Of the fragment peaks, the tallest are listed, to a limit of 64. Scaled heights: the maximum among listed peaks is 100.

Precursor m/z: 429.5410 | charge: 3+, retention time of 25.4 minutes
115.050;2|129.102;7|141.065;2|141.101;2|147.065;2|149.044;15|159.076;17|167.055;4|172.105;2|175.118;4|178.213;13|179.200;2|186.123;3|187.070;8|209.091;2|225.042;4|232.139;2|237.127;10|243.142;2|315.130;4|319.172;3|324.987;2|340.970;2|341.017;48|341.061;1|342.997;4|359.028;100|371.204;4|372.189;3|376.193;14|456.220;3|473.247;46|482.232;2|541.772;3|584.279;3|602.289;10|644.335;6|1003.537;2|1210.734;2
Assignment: DAQAGK[+114.0429]EPGGSR [almost certain, 99%]
Mods: a diglycine remnant of ubiquitin on K6
Calculated mass: 1285.6011 Da
Mass error: +0.1 ppm
Bonds covered: 7 of 11
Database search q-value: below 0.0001
Source protein: Cellular tumor antigen p53 (TP53, P04637)
Taxon: Homo sapiens
Order not shown by the fragments: D1-A2, A4-K6, G10-S11
Ion assignments: a2 at 159.076, y1 at 175.118, b2 at 187.070, y5++ at 237.127, b3 at 315.130, y3 at 319.172, internal-AGK[+114.0429] at 371.204, y4 at 376.193, y5 at 473.247, y10-H2O++ at 541.772, y6-H2O at 584.279, y6 at 602.289

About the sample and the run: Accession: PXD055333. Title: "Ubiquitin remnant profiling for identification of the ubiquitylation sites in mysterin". The sample was prepared from Homo sapiens. Conditions of this sample: strain: HEK293T; material: cells; genotype: mysterin RZ finger mutant (H4509A) overexpression; extract: K-ε-GG ubiquitin remnant peptide enrichment. Protease used: trypsin. The instrument was Orbitrap Fusion Lumos, and the fragmentation method was HCD.